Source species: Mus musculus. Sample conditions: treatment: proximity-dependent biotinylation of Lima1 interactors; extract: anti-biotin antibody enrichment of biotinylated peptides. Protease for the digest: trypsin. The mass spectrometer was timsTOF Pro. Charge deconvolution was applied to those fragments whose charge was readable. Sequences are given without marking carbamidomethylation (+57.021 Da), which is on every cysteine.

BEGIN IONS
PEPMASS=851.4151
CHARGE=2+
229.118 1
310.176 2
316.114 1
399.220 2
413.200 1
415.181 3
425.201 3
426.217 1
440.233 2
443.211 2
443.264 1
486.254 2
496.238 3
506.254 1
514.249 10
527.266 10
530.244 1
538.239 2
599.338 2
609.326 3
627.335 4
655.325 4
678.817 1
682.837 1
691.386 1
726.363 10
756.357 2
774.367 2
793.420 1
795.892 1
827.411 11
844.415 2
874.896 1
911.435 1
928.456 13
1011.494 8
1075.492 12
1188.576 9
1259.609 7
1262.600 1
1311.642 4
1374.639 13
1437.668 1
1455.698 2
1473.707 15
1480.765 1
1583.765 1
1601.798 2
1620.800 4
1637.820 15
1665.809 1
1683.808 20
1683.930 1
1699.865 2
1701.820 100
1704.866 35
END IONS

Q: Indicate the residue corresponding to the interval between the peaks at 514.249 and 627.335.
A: Peak-to-peak difference 113.086; matches leucine or isoleucine (L/I), residue mass 113.084.

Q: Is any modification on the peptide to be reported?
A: Yes, the following: oxidation on M7.

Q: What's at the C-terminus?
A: Arginine, symbol R.

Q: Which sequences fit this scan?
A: EVVDAIM[Oxidation]TTAQSHQR - 0.99

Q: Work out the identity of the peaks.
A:
1701.820 parent
1473.707 y13
1374.639 y12
928.456 y8
1075.492 y9
827.411 y7
726.363 y6
514.249 b5
527.266 y4
1188.576 y10
1011.494 y9-CH4SO
1259.609 y11
627.335 b6
655.325 y5
425.201 b4-H2O
609.326 b6-H2O
496.238 b5-H2O
486.254 a5
443.211 b4
774.367 b7
1455.698 y13-H2O
310.176 b3-H2O
756.357 b7-H2O
599.338 a6
399.220 int VDAI
440.233 y3
911.435 y8-NH3
678.817 y12-H2O 2+
229.118 b2
1262.600 b12

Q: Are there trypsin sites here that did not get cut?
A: Count: 0.

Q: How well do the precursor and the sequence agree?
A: From the calculated m/z, 851.4149, an error of +0.3 ppm follows.

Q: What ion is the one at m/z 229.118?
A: The signal at m/z 229.118 is annotated b2: the first 2 residues (EV), charge 1+.